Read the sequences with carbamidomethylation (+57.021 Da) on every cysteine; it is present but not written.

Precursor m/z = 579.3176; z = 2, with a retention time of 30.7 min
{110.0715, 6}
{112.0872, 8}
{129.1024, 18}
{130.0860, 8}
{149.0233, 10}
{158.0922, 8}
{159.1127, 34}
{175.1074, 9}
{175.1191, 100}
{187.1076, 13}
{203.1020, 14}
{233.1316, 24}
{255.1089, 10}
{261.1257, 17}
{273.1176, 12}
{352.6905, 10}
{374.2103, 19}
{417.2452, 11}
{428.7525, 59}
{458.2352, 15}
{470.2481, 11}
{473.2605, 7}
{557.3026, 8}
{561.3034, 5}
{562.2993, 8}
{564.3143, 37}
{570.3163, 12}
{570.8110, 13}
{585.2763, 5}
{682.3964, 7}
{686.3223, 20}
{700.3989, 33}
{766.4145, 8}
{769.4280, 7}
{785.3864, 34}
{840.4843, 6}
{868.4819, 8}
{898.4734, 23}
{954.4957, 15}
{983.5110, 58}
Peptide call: SVDRPLTVDR
Estimated probability: 0.99
Other possibilities: none found
Modifications: none
Molecular formula: C48H84N16O17
Monoisotopic mass: 1156.6200 Da
Precursor mass error: +0.5 ppm
Intensity explained: 52%
Backbone bonds with an ion: 6 of 9
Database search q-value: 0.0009
Neutral mass: 1156.621 Da
Stretches of unproven order: S1-V2, P5-T7
Marked peaks:
112.0872	immonium R-NH3
158.0922	y1-NH3
159.1127	a2
175.1191	y1
187.1076	b2
273.1176	y2-NH3
428.7525	y7(2+)
458.2352	b4
570.3163	parent-H2O(2+)
700.3989	y6
769.4280	b7
868.4819	b8
954.4957	y8-NH3
983.5110	b9

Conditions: Sample species: Marchantia polymorpha. Experimental condition: run type: fraction series; material: thallus with rhizoids; pooled conditions: Tak-1, Tak-2, Mpfer-1, Mpmri-1; extract: strong cation exchange fractionation; fraction: SCX fraction 8. The protein sample was treated with trypsin for digestion. The peptide ions were fragmented by HCD; the mass spectrometer was Q Exactive Plus.